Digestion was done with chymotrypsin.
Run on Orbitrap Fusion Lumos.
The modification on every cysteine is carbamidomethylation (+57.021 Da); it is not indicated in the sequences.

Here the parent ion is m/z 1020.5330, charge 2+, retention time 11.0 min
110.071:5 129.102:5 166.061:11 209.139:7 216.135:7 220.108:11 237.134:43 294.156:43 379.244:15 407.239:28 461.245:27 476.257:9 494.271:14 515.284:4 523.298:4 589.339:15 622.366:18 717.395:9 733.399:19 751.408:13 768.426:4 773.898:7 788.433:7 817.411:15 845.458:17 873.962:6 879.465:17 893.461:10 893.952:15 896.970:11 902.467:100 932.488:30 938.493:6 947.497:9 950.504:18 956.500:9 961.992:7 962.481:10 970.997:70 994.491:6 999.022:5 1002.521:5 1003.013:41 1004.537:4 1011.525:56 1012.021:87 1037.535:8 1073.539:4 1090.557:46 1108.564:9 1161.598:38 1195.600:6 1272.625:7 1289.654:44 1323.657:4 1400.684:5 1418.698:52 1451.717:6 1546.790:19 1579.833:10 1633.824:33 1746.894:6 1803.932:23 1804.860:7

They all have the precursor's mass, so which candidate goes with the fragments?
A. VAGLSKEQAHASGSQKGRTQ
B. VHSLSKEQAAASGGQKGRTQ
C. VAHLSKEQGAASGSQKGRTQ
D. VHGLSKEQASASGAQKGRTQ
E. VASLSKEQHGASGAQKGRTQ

D; VHGLSKEQASASGAQKGRTQ. For the b and y ions, the match counts are 9 for A, 12 for B, 11 for C, 34 for D and 15 for E.

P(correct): 99%
Labelled peaks: 110.071 = immonium H, 209.139 = a(2)+, 216.135 = internal SK, 237.134 = b(2)+, 294.156 = b(3)+, 379.244 = a(4)+, 407.239 = b(4)+, 461.245 = y(4)+, 476.257 = b(5)-H2O+, 494.271 = b(5)+, 589.339 = y(5)+, 622.366 = b(6)+, 717.395 = y(6)+, 733.399 = b(7)-H2O+, 751.408 = b(7)+, 773.898 = y(15)++, 788.433 = y(7)+, 817.411 = y(16)++, 845.458 = y(8)+, 873.962 = y(17)++, 879.465 = b(8)+, 893.461 = y(18)-H2O++, 893.952 = y(18)-NH3++, 896.970 = b(18)++, 902.467 = y(18)++, 932.488 = y(9)+, 938.493 = b(19)-H2O++, 947.497 = b(19)++, 950.504 = b(9)+, 961.992 = y(19)-H2O++, 962.481 = y(19)-NH3++, 970.997 = y(19)++, 1011.525 = precursor-H2O++, 1012.021 = precursor-NH3++, 1037.535 = b(10)+, 1073.539 = y(11)-NH3+, 1090.557 = y(11)+, 1108.564 = b(11)+, 1161.598 = y(12)+, 1195.600 = b(12)+, 1272.625 = y(13)-NH3+, 1289.654 = y(13)+, 1323.657 = b(14)+, 1400.684 = y(14)-H2O+, 1418.698 = y(14)+, 1451.717 = b(15)+, 1546.790 = y(15)+, 1633.824 = y(16)+, 1746.894 = y(17)+, 1803.932 = y(18)+